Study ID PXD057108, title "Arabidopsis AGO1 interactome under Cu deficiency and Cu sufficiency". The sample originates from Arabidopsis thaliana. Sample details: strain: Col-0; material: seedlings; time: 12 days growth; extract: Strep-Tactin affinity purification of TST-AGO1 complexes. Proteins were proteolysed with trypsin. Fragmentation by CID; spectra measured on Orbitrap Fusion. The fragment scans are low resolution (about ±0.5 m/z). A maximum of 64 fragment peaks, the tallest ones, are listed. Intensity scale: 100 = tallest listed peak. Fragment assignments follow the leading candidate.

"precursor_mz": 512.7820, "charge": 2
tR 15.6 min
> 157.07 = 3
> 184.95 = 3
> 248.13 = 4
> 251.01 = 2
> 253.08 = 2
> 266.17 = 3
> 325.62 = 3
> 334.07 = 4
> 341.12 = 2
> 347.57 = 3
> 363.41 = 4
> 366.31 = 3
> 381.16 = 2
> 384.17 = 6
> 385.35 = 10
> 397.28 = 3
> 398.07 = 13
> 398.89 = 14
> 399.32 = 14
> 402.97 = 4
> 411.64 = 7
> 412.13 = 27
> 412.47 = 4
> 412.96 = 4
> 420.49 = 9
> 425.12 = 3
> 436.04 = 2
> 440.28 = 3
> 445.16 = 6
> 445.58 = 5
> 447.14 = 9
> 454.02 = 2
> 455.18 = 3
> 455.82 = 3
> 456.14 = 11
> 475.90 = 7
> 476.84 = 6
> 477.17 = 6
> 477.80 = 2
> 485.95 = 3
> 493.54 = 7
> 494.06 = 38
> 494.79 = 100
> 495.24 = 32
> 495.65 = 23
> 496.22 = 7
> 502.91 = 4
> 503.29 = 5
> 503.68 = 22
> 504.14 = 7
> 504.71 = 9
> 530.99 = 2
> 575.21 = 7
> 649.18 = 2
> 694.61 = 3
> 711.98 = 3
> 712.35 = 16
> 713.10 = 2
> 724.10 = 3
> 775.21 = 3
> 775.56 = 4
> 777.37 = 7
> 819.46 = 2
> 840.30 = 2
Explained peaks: 248.13: y2, 447.14: y4, 575.21: y5, 712.35: y6, 840.30: y7, 420.49: y7²⁺, 456.14: y8²⁺, 184.95: b2, 649.18: b6, 777.37: b7, 157.07: a2, 503.68: precursor-H2O²⁺
Assignment: LAQHQAQTK, firm, 99%
Mods: none
Calculated mass: 1023.5461 Da
Mass error: +3.2 ppm
Matched intensity: 18%
Order not shown by the fragments: T8-K9